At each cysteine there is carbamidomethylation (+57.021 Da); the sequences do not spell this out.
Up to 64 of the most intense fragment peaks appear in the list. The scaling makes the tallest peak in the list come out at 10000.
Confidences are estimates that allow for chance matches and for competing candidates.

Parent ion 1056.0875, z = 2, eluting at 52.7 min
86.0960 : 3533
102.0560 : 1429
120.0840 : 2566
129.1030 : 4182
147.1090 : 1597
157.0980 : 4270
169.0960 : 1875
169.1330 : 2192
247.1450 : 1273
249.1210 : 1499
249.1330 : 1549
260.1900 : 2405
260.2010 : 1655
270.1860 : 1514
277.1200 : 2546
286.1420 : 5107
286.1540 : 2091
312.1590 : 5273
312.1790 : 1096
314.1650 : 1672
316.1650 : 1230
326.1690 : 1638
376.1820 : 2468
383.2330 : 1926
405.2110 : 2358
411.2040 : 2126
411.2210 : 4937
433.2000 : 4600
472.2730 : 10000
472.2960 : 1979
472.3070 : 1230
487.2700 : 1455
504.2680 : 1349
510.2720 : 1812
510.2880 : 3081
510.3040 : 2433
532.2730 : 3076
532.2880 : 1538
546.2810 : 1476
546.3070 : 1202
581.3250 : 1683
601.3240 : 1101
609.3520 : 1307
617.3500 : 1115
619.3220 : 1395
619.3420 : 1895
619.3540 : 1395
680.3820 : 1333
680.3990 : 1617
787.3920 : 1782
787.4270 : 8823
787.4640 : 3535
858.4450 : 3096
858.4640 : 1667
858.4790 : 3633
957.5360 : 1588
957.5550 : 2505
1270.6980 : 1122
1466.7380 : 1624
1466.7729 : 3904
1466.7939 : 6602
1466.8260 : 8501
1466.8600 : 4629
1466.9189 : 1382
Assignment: GVEFVLPVDVVVAPAFPDLK
Conf.: high, 99%
Mods: none; Chemical formula: C102H159N21O27; Precursor error: -5.2 ppm; Cleavages seen: 12 of 19; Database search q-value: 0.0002; Taxon: Streptomyces globisporus; Precursor neutral mass: 2110.160 Da; Order not shown by the fragments: G1-V2, P7-V8, D9-V11, P14-A15, P17-D18, L19-K20
Peaks accounted for: 86.0960: imm L/I, 102.0560: imm E, 129.1030: a2, 157.0980: b2, 260.2010: y2, 286.1420: b3, 316.1650: internal-PAF, 326.1690: internal-PDL, 376.1820: internal-VEF, 405.2110: a4, 411.2210: internal-PVDV, 433.2000: b4, 472.2730: y4, 510.2880: internal-PVDVV, 532.2730: b5, 601.3240: y5-H2O, 619.3420: y5, 787.4270: y7, 858.4790: y8, 957.5360: y9, 1270.6980: y12, 1466.8260: y14

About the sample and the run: Organism of origin: Streptomyces globisporus. Streptomyces isolates from the rhizosphere of wild medicinal plants are screened for novel bioactive compounds, with shotgun proteomics used to support discovery and characterization. Isolates were grown in ISP-4 broth for three days and their intracellular proteins were profiled. Mycelium sonicated in ammonium bicarbonate, TCA/acetone precipitation, DTT reduction, iodoacetamide alkylation, trypsin/LysC digestion; microflow C18 LC (90 min gradient) on a TripleTOF 5600, positive ESI, data-dependent acquisition. Sample details: material: mycelium; setting: rhizosphere isolate of wild medicinal plants; medium: ISP-4 broth; time: 3 days growth; extract: intracellular proteins, tryptic digest. Enzyme: trypsin. Acquisition instrument: TripleTOF 5600.